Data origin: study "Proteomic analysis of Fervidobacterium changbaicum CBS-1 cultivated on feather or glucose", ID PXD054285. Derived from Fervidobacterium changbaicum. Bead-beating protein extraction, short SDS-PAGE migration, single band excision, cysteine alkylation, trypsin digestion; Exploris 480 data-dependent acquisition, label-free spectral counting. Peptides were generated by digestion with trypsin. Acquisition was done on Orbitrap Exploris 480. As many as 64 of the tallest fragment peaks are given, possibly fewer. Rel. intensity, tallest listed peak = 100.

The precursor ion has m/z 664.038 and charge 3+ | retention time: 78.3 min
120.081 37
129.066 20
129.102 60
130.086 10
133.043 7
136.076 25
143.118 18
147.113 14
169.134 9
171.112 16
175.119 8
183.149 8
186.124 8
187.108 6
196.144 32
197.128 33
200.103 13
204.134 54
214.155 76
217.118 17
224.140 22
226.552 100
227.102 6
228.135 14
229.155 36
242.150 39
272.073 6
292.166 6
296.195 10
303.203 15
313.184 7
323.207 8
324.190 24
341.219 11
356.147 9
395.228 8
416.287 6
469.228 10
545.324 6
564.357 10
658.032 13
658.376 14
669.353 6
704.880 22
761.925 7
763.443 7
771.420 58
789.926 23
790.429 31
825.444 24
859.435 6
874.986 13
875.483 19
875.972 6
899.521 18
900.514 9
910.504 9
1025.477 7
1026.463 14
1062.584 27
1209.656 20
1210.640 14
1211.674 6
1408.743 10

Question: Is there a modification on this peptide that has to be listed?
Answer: No modifications to list.

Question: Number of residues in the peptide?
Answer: Number of residues: 18.

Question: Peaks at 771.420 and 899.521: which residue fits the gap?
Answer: The gap comes to 128.101. The residue that fits is lysine (K), residue mass 128.095.

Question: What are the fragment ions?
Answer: [(147.113, "y_1 +K"), (204.134, "y_2 +G"), (303.203, "y_3 +V"), (416.287, "y_4 +L"), (545.324, "y_5 +E"), (771.420, "y_7 +PE"), (899.521, "y_8 +K"), (1062.584, "y_9 +Y"), (1209.656, "y_10 +F"), (669.353, "y_11++ +Q"), (1408.743, "y_12 +A"), (704.880, "y_12++"), (789.926, "y_14++ +GI"), (825.444, "y_15++ +A"), (874.986, "y_16++ +V"), (242.150, "b_2 +QI"), (341.219, "b_3 +V"), (129.102, "y_1-H2O"), (130.086, "y_1-NH3"), (186.124, "y_2-H2O"), (187.108, "y_2-NH3"), (224.140, "b_2-H2O"), (323.207, "b_3-H2O"), (324.190, "b_3-NH3"), (395.228, "b_4-NH3"), (564.357, "b_6-H2O"), (763.443, "b_8-H2O"), (910.504, "b_9-H2O"), (214.155, "a_2"), (658.032, "prec-H2O+++"), (129.066, "AG internal"), (143.118, "VA-CO internal"), (171.112, "VA internal"), (200.103, "AQ internal"), (227.102, "PE internal"), (228.135, "VAG internal"), (292.166, "YK internal"), (313.184, "IAQ internal"), (356.147, "PEE internal"), (469.228, "PEEL internal"), (120.081, "F immonium"), (136.076, "Y immonium"), (790.429, "y_14++ iso1"), (875.483, "y_16++ iso1")]

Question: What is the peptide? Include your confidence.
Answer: QIVAGIAQFYKPEELVGK
Chance of being right: 0.99

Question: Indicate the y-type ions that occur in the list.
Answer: y1, y2, y3, y4, y5, y7, y8, y9, y10, y11, y12, y14, y15 and y16.

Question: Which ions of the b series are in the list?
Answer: b2 and b3.

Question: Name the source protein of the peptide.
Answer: Methionine--tRNA ligase (metG, A0ABX5QQR1), residues 591 to 608.

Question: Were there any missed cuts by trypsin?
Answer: No site was missed.